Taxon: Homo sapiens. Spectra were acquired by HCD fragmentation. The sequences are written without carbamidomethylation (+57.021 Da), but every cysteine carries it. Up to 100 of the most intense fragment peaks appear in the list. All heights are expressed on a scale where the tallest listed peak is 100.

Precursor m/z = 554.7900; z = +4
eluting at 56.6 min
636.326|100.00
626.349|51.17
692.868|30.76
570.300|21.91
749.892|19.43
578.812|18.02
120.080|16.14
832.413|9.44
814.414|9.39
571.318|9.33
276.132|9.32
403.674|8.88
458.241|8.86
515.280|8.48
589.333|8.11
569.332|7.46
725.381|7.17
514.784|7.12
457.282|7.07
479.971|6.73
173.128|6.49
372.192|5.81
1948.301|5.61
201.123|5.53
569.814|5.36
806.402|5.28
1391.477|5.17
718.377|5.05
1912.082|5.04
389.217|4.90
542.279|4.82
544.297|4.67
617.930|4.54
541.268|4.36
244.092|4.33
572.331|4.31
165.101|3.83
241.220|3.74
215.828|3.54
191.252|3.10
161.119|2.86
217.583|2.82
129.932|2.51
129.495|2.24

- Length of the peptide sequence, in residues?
  Length: 19 residues.

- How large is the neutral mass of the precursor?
  2215.131 Da; that is (m/z − 1.00728) times 4.

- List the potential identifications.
  FQLSIENLDQSLAHYGRPK (0.99)

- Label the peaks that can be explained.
  457.282 y4, 514.784 y9²⁺, 578.812 y10²⁺, 636.326 y11²⁺, 692.868 y12²⁺, 749.892 y13²⁺, 814.414 y14²⁺, 276.132 b2, 389.217 b3, 589.333 b5, 718.377 b6, 832.413 b7, 569.814 y10-H2O²⁺, 570.300 y10-NH3²⁺, 372.192 b3-NH3, 458.241 b4-H2O, 571.318 b5-H2O, 173.128 int(LS-CO), 201.123 int(LS), 244.092 int(EN), 120.080 immonium F

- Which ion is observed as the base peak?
  That's y11²⁺ at m/z 636.326, in other words the last 11 residues (DQSLAHYGRPK), charge 2+.

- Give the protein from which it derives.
  Proto-oncogene vav (VAV1, P15498), residues 386 to 404.